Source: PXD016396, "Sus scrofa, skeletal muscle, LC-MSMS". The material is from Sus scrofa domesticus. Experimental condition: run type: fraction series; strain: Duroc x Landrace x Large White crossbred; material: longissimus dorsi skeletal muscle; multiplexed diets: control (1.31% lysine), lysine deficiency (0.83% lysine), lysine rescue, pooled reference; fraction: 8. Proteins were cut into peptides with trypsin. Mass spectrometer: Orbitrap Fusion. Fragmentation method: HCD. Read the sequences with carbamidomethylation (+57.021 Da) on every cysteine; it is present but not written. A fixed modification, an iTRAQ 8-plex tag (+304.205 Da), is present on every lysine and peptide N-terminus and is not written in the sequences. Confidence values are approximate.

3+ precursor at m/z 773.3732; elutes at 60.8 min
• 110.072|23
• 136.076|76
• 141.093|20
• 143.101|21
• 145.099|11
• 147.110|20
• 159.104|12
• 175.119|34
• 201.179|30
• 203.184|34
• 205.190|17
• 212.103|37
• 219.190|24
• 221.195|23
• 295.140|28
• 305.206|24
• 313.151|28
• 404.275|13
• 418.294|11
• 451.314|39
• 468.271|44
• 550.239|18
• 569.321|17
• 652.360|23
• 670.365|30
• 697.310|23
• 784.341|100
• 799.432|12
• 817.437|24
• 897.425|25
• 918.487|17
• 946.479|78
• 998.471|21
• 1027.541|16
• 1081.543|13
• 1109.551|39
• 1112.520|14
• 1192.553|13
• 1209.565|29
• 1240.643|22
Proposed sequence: YTTFEYPNTISFTCNR (99%)
Modified residues: only the fixed ones
Molecular formula: C97[13C]7H152N25[15N]O32S
Precursor error: -0.6 ppm
Matched intensity: 67%
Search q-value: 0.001
Protein: Beta-2-glycoprotein 1 (APOH, A0A8D1VIU0)
Residues: 97-112
Taxon: Sus scrofa
Order taken from the database: T13-N15
Assignments:
  175.12 y1
  550.24 y4
  697.31 y5
  784.34 y6
  897.43 y7
  998.47 y8
  1112.52 y9
  1209.57 y10
  468.27 b1
  569.32 b2
  670.37 b3
  817.44 b4
  946.48 b5
  1109.55 b6
  1192.55 y10-NH3
  652.36 b3-H2O
  799.43 b4-H2O
  918.49 a5
  1081.54 a6
  212.10 int(PN)
  295.14 int(PNT-H2O)
  313.15 int(PNT)
  136.08 Y immonium